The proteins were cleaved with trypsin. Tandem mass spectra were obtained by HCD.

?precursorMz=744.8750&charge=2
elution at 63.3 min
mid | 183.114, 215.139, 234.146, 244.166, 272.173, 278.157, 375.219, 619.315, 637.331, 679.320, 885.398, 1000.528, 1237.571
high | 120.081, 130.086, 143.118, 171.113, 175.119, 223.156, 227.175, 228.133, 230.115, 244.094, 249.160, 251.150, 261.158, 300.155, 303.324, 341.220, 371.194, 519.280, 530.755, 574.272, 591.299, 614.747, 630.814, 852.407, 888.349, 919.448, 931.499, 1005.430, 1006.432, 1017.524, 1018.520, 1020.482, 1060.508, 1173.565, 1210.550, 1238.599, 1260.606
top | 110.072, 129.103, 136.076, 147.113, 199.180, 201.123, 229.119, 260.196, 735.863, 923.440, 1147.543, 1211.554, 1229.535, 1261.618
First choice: EVISHANFSEDLK - 99%
Modifications: none; Chemical formula: C65H101N17O23; Share of listed intensity explained: 45%; Neutral mass: 1487.735 Da; Residues whose order the peaks leave open: E1-V2, N7-F8, S9-E10
Ions assigned: 147.11 [y1]; 260.20 [y2]; 110.07 [imm H]; 129.10 [y1-H2O]; 735.86 [precursor-H2O++]; 229.12 [b2]; 1147.54 [y10]; 923.44 [y8]; 201.12 [a2]; 1229.54 [b11]; 130.09 [y1-NH3]; 574.27 [y10++]; 120.08 [imm F]; 1060.51 [y9]; 530.76 [y9++]; 630.81 [y11++]; 1260.61 [y11]; 591.30 [y5]; 852.41 [y7]; 637.33 [b6]; 619.32 [b6-H2O]; 375.22 [y3]